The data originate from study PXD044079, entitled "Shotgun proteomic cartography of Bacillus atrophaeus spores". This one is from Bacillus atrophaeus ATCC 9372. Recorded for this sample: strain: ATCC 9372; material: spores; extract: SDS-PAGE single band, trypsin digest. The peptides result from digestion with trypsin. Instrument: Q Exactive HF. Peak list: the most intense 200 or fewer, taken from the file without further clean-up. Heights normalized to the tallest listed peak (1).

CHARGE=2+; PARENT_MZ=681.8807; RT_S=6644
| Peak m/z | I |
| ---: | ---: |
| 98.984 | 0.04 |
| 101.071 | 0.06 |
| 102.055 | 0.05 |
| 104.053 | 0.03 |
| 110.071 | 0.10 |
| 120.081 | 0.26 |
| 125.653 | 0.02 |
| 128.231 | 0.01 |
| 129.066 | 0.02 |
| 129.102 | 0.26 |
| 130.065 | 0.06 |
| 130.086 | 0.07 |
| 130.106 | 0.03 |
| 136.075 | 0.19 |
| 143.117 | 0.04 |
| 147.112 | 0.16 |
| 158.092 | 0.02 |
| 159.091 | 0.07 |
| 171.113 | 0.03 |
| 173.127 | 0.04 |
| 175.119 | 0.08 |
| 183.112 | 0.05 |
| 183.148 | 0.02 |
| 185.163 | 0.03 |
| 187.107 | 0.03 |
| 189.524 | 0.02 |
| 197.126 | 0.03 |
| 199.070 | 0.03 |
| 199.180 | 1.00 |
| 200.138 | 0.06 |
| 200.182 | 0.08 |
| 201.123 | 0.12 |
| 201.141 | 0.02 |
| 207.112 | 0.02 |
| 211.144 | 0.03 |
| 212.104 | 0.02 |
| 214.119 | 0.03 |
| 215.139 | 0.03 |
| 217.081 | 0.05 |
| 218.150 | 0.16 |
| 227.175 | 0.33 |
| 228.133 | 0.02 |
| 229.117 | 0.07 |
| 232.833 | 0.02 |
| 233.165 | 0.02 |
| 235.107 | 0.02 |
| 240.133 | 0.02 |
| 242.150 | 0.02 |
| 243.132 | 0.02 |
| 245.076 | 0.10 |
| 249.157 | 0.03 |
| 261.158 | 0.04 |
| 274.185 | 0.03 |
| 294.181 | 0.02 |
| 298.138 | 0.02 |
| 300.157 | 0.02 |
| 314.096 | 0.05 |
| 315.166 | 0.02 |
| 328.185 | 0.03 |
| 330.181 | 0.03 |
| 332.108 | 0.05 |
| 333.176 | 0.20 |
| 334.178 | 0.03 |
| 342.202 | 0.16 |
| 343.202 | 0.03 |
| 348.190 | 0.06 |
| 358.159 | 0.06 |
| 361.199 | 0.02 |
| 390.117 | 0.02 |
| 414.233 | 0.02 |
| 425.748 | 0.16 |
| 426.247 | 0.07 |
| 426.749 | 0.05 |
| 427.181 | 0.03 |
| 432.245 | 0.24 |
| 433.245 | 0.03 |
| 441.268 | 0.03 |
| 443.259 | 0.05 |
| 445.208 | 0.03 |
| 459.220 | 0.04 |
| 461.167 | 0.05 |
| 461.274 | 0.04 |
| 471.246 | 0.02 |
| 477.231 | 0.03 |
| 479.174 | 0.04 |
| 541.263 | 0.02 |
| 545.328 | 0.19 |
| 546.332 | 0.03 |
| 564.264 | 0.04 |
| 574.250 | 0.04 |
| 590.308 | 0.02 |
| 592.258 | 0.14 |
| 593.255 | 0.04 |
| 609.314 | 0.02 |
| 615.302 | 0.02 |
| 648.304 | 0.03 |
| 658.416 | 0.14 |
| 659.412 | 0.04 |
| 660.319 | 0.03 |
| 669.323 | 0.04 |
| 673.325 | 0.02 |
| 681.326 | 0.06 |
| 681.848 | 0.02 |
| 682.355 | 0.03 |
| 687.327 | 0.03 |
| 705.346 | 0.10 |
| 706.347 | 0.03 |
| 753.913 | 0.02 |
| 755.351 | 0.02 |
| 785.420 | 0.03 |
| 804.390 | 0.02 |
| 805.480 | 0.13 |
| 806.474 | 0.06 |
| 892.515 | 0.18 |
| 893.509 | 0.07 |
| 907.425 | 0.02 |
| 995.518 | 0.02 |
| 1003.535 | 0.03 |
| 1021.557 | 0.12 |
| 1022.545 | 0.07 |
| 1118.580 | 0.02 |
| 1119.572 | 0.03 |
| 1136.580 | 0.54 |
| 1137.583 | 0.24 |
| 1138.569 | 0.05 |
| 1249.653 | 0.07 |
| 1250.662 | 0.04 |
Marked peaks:
y1 +K	147.112
y2 +A	218.150
y3 +D	333.176
y4 +V	432.245
y5 +I	545.328
y6 +L	658.416
y7 +F	805.480
y8 +S	892.515
y9 +E	1021.557
y10 +D	1136.580
b2 +LL	227.175
b3 +D	342.202
b4 +E	471.246
b6 +SF	705.346
y1-H2O	129.102
y1-NH3	130.086
y2-H2O	200.138
y2-NH3	201.123
y3-H2O	315.166
y4-H2O	414.233
y9-H2O	1003.535
y10-H2O	1118.580
b6-H2O	687.327
a2	199.180
internal ES-H2O	199.070
internal SF-CO	207.112
internal ES	217.081
internal LD	229.117
internal FL-CO	233.165
internal SF	235.107
internal DE	245.076
internal FL	261.158
internal DES-H2O	314.096
internal IVD	328.185
internal SFL-H2O	330.181
internal DES	332.108
internal SFL	348.190
internal LDE	358.159
internal LIVD	441.268
internal SFLI	461.274
internal ESFL	477.231
internal DESF	479.174
imm. E	102.055
imm. F	120.081
y1-H2O iso1	130.106
a2 iso1	200.182
y3 iso1	334.178
b3 iso1	343.202
y4 iso1	433.245
y5 iso1	546.332
b6 iso1	706.347
y10 iso1	1137.583
Top candidate: LLDESFLIVDAK (prob. 99%)
Modified residues: none
Chemical formula: C63H103N13O20
Calculated monoisotopic mass: 1361.7442 Da
Precursor mass error: +1.9 ppm
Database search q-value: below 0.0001
Protein: N-acetyl-gamma-glutamyl-phosphate reductase (argC, A0ABM5LV04)
Neutral mass: 1361.747 Da
Order not fixed by the main ion series: none